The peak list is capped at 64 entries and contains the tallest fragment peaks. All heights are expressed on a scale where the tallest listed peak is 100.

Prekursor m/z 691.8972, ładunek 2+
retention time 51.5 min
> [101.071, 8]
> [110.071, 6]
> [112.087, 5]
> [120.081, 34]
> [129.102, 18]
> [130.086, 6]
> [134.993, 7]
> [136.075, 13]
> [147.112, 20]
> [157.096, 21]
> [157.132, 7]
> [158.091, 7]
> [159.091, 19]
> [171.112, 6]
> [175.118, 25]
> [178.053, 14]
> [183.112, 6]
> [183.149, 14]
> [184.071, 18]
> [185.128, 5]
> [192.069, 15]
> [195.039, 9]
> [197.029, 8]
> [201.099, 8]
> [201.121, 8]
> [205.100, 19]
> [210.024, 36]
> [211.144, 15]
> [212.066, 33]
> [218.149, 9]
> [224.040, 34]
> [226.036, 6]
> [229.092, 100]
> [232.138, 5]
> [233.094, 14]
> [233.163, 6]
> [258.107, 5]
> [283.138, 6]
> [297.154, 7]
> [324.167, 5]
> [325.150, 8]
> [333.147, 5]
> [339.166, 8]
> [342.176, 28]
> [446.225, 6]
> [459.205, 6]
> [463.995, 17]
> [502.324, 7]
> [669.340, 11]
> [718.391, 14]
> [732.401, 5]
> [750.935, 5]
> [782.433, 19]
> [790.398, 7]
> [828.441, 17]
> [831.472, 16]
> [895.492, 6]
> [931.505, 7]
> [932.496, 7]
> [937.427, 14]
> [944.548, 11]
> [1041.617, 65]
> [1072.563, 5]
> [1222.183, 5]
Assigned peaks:
- 147.112: y1+
- 502.324: y4+
- 718.391: y6+
- 831.472: y7+
- 944.548: y8+
- 1041.617: y9+
- 229.092: b2+
- 342.176: b3+
- 129.102: y1-H2O+
- 130.086: y1-NH3+
- 212.066: b2-NH3+
- 324.167: b3-H2O+
- 325.150: b3-NH3+
- 201.099: a2+
- 459.205: internal-LSEE
- 669.340: internal-PLLSEE
Leading candidate: NNLPLLSEELLK, 0.99
Elemental formula: C62H107N15O20 | Precursor mass error: -1.3 ppm | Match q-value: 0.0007

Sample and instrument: Proteolytic enzyme: trypsin. Mass spectrometer: Q Exactive HF.